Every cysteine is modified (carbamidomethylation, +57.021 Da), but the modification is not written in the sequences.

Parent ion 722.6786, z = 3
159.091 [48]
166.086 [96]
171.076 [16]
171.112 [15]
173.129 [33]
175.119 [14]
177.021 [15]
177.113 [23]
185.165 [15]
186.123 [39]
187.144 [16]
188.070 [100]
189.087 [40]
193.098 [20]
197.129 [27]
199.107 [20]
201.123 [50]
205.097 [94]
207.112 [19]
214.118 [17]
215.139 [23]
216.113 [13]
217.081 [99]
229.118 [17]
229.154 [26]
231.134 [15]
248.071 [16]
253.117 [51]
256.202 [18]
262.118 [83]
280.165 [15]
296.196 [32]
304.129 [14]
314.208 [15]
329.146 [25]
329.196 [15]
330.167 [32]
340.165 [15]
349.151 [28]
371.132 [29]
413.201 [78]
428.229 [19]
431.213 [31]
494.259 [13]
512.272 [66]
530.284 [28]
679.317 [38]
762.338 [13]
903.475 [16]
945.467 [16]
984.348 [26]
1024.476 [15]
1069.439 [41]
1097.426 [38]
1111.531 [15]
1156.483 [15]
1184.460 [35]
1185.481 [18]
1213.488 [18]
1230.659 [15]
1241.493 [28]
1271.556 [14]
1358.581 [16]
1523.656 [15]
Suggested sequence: SELTVIPTQGGTHPTFSCSF (0.90)
Modified residues: only the fixed ones
Chemical formula: C95H144N24O32S
Theoretical neutral mass: 2165.0099 Da
Mass error: +1.9 ppm
Bond coverage: 7 of 19
Measured neutral mass: 2165.014 Da
Cleavage: one end was not made by the enzyme
Residues whose order the peaks leave open: S1-E2, P7-C18
Peak labels: 166.086 is y1; 189.087 is a2; 217.081 is b2; 253.117 is y2; 296.196 is internal LTV-18; 314.208 is internal LTV; 330.167 is b3; 413.201 is b4-18; 431.213 is b4; 512.272 is b5-18; 530.284 is b5; 762.338 is y14^2; 1523.656 is y14

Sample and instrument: Conditions of this sample: genotype: wild type; material: lung. Digestion enzyme: trypsin. Spectra were acquired by HCD fragmentation.